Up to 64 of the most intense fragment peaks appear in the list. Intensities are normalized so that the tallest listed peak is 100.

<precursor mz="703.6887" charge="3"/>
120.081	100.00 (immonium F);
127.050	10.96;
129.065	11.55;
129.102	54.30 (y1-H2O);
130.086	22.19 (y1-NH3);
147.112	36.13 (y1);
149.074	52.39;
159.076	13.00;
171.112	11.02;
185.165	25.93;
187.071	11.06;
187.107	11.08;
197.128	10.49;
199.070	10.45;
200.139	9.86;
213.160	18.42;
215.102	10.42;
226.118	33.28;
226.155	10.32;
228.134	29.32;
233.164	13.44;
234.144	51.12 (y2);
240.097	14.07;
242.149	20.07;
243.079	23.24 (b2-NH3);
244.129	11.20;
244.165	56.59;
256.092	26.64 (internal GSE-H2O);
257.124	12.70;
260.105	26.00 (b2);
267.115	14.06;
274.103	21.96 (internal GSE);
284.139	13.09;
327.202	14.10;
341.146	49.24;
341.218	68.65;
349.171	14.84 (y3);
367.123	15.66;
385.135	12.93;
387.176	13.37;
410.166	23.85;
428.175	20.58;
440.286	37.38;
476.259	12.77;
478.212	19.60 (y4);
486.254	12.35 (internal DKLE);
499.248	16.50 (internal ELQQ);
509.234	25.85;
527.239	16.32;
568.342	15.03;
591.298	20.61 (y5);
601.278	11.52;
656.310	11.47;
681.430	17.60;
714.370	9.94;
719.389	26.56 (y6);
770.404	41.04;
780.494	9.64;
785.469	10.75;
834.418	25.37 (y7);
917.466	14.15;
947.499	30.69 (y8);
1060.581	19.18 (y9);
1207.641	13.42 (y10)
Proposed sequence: MQGSELQQFIIDKLEDSK
ID confidence: 99%
PTMs: none
Error: -0.8 ppm
Share of listed intensity explained: 39%
Bonds covered: 11 of 17
Protein's organism: Proteus mirabilis
Neutral mass: 2108.044 Da
Order not fixed by the main ion series: M1-Q2, G3-Q8
Looks chimeric with: IVQVIGAVVDAEFPQDSVPK [z=3] - 213.160 [b2]; 244.165 [y2]; 341.218 [b3]; 440.286 [b4]; 681.430 [b7]; 770.404 [y7]; 780.494 [b8]; 917.466 [y8]

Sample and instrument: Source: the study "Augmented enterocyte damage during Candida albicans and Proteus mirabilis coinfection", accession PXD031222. Species in the dataset: Candida albicans and Proteus mirabilis HI4320. Sample conditions: strain: HI4320; medium: KBM cell culture medium; treatment: none (unconditioned medium); time: 5 h. Digest: trypsin. Instrument of acquisition: Q Exactive HF.